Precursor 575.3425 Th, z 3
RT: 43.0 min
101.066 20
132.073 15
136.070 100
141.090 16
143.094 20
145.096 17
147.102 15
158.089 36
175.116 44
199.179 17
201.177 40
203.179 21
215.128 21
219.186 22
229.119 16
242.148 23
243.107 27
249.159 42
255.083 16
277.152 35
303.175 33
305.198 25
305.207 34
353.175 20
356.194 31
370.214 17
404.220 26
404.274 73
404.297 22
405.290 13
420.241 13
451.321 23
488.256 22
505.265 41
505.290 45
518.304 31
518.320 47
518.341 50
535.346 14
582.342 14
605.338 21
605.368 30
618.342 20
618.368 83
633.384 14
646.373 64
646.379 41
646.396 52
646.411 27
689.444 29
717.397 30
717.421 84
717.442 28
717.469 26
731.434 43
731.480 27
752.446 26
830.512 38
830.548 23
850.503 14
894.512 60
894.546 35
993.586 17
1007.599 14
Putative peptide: [+304.2054]-VNQAIYLLTTGAR
Reliability: confident
Molecular formula: C70[13C]7H130N21[15N]O22; Precursor mass error: +7.0 ppm; Matched intensity: 34%; Bonds covered: 11 of 12; Order not shown by the fragments: G11-A12
Peak assignments: y1 = 175.116, y3 = 303.175, y4 = 404.220, y5 = 505.265, y6 = 618.368, y7 = 731.434, y8 = 894.512, y9 = 1007.599, b1 = 404.274, b2 = 518.320, b3 = 646.379, b4 = 717.421, b5 = 830.512, b6 = 993.586, y1-NH3 = 158.089

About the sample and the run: Biological source: Arachis hypogaea. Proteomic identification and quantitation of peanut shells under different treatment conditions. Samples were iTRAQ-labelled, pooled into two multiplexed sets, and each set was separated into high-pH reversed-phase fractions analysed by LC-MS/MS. Sample conditions: run type: fraction series; material: shell; extract: high-pH reversed-phase peptide fraction; itraq channels: mixed treatment conditions. The sample was digested using trypsin. Mass spectrometer: TripleTOF 5600.